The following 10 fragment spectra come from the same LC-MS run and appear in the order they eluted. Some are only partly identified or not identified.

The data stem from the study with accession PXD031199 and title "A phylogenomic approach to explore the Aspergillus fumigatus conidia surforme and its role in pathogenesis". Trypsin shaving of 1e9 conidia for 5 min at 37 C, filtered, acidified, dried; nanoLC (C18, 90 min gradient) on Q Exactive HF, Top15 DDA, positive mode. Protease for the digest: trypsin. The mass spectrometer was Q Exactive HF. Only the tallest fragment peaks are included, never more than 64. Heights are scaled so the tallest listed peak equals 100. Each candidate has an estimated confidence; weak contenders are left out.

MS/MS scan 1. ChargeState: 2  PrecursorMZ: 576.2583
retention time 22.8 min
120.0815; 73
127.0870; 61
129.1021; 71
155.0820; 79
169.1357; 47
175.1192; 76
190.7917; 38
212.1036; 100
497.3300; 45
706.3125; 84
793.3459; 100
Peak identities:
mz,ion
175.1192,y1+
706.3125,y7+
793.3459,y8+
155.0820,b2+
212.1036,b3+
127.0870,a2+
120.0815,immonium F
Leading candidate: GPGFSGSGSQDR (0.90)

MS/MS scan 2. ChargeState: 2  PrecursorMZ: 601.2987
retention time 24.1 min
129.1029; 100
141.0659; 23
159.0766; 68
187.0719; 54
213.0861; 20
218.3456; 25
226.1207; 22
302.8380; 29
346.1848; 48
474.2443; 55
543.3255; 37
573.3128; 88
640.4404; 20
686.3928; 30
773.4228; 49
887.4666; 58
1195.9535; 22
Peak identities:
mz,ion
346.1848,y4+
474.2443,y5+
573.3128,y6+
686.3928,y7+
773.4228,y8+
887.4666,y9+
187.0719,b2+
159.0766,a2+
Leading candidate: DAQNSIVQGGGR (0.99)

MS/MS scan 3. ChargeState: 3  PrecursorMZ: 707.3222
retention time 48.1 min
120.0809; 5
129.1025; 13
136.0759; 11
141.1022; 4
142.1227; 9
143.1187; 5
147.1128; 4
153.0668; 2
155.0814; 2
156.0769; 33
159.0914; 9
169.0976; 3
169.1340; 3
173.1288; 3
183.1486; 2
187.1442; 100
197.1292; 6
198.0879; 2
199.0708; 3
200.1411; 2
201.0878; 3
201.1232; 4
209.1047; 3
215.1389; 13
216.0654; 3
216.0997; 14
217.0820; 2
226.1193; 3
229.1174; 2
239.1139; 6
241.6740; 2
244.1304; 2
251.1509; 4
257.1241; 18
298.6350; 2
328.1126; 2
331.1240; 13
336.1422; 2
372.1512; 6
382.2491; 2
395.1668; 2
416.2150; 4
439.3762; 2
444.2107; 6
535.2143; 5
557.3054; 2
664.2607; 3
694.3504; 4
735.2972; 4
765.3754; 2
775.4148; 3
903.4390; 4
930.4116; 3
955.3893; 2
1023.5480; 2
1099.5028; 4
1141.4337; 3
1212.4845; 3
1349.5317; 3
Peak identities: nothing assigned
Leading candidate: none found

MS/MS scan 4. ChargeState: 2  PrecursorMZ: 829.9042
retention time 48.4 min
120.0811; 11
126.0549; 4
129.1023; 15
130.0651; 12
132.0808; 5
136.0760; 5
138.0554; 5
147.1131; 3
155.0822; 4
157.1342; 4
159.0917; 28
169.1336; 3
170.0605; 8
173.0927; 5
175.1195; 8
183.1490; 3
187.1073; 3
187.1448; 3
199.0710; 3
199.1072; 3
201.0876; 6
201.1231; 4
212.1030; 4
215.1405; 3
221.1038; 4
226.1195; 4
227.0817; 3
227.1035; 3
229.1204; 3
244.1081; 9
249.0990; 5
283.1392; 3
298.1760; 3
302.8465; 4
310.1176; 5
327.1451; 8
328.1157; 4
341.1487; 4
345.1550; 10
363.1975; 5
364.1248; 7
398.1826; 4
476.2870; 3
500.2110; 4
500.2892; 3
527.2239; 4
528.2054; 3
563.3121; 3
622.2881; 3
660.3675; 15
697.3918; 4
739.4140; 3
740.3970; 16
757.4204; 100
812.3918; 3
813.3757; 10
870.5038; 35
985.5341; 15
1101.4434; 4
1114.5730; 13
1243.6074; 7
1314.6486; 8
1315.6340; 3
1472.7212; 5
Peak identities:
mz,ion
175.1195,y1+
363.1975,y3+
476.2870,y4+
563.3121,y5+
660.3675,y6+
757.4204,y7+
870.5038,y8+
985.5341,y9+
1114.5730,y10+
1243.6074,y11+
1314.6486,y12+
1472.7212,y14+
244.1081,b2+
345.1550,b3+
739.4140,y7-H2O+
740.3970,y7-NH3+
327.1451,b3-H2O+
398.1826,b4-H2O+
527.2239,b5-H2O+
155.0822,int(TA-H2O)
173.0927,int(TA)
201.0876,int(AE)
201.1231,int(SL)
229.1204,int(DL)
298.1760,int(PSL)
159.0917,immonium W
Leading candidate: WGTAEEDLPPSLSTR (0.99)

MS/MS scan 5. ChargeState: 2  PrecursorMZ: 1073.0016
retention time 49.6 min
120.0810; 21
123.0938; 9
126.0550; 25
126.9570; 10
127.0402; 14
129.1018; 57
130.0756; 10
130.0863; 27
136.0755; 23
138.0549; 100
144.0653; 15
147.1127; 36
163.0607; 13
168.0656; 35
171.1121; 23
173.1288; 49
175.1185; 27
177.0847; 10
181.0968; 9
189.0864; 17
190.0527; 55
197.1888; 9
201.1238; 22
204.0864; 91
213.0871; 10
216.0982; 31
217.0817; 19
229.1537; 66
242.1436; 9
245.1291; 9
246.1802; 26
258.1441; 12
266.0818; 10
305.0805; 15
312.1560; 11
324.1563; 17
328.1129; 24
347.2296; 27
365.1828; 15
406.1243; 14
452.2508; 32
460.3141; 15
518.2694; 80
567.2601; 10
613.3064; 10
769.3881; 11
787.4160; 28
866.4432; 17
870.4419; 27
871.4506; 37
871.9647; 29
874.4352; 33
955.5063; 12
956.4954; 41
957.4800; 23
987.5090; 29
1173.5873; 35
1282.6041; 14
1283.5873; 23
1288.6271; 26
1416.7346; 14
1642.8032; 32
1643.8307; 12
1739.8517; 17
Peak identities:
mz,ion
175.1185,y1+
518.2694,y5+
874.4352,y8+
987.5090,y9+
1173.5873,y10+
1288.6271,y11+
1416.7346,y12+
1642.8032,y14+
1739.8517,y15+
870.4419,y15++
190.0527,b1+
305.0805,b2+
406.1243,b3+
324.1563,int(PPE)
452.2508,int(PPEK)
769.3881,int(PEKDWI)
Leading candidate: [+42.0106]-M[+15.9949]DTPPEKDWIQLDSGQAR (0.99)

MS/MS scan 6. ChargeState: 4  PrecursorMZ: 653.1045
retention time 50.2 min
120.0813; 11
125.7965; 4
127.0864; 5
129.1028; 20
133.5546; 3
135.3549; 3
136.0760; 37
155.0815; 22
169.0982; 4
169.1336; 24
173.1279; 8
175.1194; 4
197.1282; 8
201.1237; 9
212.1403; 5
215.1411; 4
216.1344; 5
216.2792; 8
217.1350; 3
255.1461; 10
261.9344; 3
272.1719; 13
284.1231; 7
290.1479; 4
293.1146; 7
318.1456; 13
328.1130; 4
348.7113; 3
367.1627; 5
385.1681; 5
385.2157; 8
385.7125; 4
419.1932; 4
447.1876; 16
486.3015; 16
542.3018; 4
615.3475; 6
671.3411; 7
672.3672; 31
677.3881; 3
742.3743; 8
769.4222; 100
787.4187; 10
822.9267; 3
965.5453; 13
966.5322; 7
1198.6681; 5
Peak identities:
mz,ion
175.1194,y1+
272.1719,y2+
486.3015,y4+
615.3475,y5+
672.3672,y6+
769.4222,y7+
385.2157,y7++
965.5453,y9+
201.1237,b2+
1198.6681,b11+
822.9267,b15++
255.1461,y2-NH3+
173.1279,a2+
127.0864,int(PG-CO)
155.0815,int(PG)
169.0982,int(AP)
169.1336,int(PV-CO)
197.1282,int(PV)
215.1411,int(TI)
216.1344,int(SK)
284.1231,int(PGE)
293.1146,int(YE)
318.1456,int(PGY)
447.1876,int(PGYE)
542.3018,int(PPFTV)
671.3411,int(PPFTVE)
120.0813,immonium F
136.0760,immonium Y
Leading candidate: ISKKPPFTVEAPGYEPVPGETIPR (0.90)

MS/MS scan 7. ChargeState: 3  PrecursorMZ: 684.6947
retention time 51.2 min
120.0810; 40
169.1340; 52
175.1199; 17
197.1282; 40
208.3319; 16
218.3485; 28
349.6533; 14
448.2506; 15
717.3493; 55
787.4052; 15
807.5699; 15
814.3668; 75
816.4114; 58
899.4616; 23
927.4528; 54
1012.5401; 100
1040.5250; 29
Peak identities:
mz,ion
175.1199,y1+
717.3493,y7+
816.4114,y8+
1012.5401,y10+
814.3668,b7+
927.4528,b8+
1040.5250,b9+
899.4616,a8+
169.1340,int(PV-CO)
197.1282,int(PV)
Leading candidate: EGRQDVEILPVVGAEGVER (0.90)

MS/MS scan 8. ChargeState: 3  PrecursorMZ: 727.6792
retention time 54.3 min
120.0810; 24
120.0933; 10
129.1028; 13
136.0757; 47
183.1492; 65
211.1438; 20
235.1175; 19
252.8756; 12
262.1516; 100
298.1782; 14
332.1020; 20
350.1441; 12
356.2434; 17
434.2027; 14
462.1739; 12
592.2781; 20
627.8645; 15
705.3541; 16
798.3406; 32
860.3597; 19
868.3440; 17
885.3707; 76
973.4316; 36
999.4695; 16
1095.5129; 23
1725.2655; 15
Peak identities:
mz,ion
262.1516,y2+
434.2027,y4+
798.3406,y7+
885.3707,y8+
1095.5129,y10+
860.3597,b7+
868.3440,y8-NH3+
183.1492,int(LP-CO)
211.1438,int(LP)
235.1175,int(PH)
298.1782,int(PIS)
350.1441,int(PHD)
592.2781,int(PHDEL)
705.3541,int(PHDELL)
120.0810,immonium F
136.0757,immonium Y
Leading candidate: YAFPHDELLPISNSYGDSR (0.90)

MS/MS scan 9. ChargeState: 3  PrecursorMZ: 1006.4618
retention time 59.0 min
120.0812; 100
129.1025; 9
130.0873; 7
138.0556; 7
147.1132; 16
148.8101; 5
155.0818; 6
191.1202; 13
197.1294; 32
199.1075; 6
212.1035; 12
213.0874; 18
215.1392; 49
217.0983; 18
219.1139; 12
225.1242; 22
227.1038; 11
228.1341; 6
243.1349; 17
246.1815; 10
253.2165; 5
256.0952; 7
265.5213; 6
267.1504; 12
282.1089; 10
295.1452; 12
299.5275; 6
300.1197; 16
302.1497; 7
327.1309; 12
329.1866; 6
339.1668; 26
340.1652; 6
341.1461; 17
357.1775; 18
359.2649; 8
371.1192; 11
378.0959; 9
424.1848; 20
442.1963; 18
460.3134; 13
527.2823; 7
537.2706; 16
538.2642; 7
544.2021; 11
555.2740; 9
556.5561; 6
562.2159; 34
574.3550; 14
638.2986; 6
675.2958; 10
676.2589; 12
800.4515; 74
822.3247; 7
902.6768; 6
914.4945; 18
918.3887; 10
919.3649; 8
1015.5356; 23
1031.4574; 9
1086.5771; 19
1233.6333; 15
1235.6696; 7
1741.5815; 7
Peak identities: nothing assigned
Leading candidate: no confident match

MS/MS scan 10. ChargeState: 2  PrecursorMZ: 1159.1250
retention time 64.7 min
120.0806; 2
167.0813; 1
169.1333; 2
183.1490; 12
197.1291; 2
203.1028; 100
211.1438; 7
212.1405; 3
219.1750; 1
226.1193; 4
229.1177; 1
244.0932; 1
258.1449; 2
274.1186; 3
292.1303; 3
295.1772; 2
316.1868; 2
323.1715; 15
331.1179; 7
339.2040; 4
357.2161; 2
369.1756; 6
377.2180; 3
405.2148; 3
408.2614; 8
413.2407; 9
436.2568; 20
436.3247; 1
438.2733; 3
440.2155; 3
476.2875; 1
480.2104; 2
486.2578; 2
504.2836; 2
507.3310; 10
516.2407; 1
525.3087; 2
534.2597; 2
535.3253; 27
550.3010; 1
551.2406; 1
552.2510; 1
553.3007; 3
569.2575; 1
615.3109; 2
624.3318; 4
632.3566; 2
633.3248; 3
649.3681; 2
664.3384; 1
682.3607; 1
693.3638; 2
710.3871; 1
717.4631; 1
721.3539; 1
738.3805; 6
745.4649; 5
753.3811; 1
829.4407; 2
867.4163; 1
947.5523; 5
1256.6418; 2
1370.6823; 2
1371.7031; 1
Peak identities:
mz,ion
203.1028,y2+
316.1868,y3+
413.2407,y4+
947.5523,y9+
292.1303,b3+
405.2148,b4+
504.2836,b5+
633.3248,b6+
829.4407,b8+
1256.6418,b13+
1370.6823,b14+
274.1186,b3-H2O+
615.3109,b6-H2O+
377.2180,a4+
476.2875,a5+
169.1333,int(PV-CO)
183.1490,int(PL-CO)
197.1291,int(PV)
211.1438,int(PL)
226.1193,int(PQ)
229.1177,int(VE)
244.0932,int(GDA)
258.1449,int(SGL)
323.1715,int(PPQ)
339.2040,int(PQL)
357.2161,int(SGLV)
369.1756,int(PVGD)
436.2568,int(PPQL)
438.2733,int(PQLV)
440.2155,int(PVGDA)
535.3253,int(PPQLV)
553.3007,int(PVGDAL)
120.0806,immonium F
Leading candidate: FSGLVEPVGDALANPPQLVPLPS (0.90)